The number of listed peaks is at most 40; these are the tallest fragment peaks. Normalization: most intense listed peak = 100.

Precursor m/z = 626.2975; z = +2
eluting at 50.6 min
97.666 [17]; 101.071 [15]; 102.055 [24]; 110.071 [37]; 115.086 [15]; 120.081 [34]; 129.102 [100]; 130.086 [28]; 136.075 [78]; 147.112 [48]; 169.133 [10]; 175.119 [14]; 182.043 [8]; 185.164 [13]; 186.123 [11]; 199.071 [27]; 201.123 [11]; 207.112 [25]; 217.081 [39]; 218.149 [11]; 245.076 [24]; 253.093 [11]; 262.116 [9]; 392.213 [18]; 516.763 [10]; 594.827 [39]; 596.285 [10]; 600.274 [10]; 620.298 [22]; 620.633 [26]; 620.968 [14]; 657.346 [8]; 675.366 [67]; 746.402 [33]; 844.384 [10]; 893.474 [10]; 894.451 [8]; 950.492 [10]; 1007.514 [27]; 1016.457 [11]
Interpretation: DEGGFAPSVGSTK 0.99
Theoretical neutral mass: 1250.5779 Da | Stretches of unproven order: D1-E2, P7-V9, G10-T12
Annotated peaks:
mz,ion
129.10,y1-H2O
675.37,y7
147.11,y1
217.08,a2
120.08,immonium F
746.40,y8
130.09,y1-NH3
1007.51,y11
245.08,b2
102.06,immonium E
392.21,y4
893.47,y9
950.49,y10
262.12,GGF internal

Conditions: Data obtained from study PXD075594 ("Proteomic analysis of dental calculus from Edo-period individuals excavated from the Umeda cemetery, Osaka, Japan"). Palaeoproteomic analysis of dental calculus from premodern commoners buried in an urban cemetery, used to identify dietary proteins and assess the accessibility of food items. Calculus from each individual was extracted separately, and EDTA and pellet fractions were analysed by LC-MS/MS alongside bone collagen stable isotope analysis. Sample details: organism: Homo sapiens; material: dental calculus (archaeological). Digestion enzyme: trypsin. Instrument = Q Exactive Plus; fragmentation = HCD.